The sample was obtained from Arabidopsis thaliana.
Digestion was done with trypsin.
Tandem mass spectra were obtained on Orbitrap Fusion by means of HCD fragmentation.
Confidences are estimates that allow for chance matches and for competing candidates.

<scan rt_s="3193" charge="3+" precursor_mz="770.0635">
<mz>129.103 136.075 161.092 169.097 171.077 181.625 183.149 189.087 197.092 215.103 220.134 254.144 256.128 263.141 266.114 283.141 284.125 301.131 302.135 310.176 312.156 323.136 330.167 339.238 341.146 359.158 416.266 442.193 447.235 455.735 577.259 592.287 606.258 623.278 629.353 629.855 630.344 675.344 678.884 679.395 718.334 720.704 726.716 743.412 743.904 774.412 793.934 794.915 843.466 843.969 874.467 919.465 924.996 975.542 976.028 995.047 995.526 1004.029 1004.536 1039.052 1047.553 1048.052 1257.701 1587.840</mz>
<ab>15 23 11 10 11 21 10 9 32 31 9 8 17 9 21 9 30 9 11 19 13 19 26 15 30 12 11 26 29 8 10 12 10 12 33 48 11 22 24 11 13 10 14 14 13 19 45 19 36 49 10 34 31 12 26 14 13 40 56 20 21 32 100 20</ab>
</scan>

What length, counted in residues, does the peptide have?
21 residues in total.

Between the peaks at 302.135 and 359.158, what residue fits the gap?
Between the peaks lies a gap of 57.023, matching glycine (G), for which the residue mass is 57.021.

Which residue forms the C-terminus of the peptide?
Lysine, symbol K.

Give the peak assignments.
310.176 y2 +YK | 447.235 y3 +H | 919.465 y8 | 1047.553 y9 +K | 1257.701 y11 +PL | 629.353 y11 2+ | 678.884 y12 2+ +V | 743.412 y13 2+ +E | 793.934 y14 2+ +T | 843.466 y15 2+ +V | 924.996 y16 2+ +Y | 1004.029 y18 2+ +GT | 215.103 b2 +[Acetyl]-AT | 302.135 b3 +S | 359.158 b4 +G | 623.278 b6 +TY | 129.103 y1-H2O | 995.526 y18-NH3 2+ | 197.092 b2-H2O | 284.125 b3-H2O | 341.146 b4-H2O | 442.193 b5-H2O | 161.092 int(TS-CO) | 171.077 int(TS-H2O) | 189.087 int(TS) | 263.141 int(YV) | 301.131 int(HY) | 312.156 int(VTE-H2O) | 330.167 int(VTE) | 339.238 int(PLK) | 136.075 Imm-Y | 629.855 y11 2+ M+1 | 843.969 y15 2+ M+1 | 1004.536 y18 2+ M+1

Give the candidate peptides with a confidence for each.
[Acetyl]-ATSGTYVTEVPLKGSAEKHYK
Reliability: 99%
Could also be: none close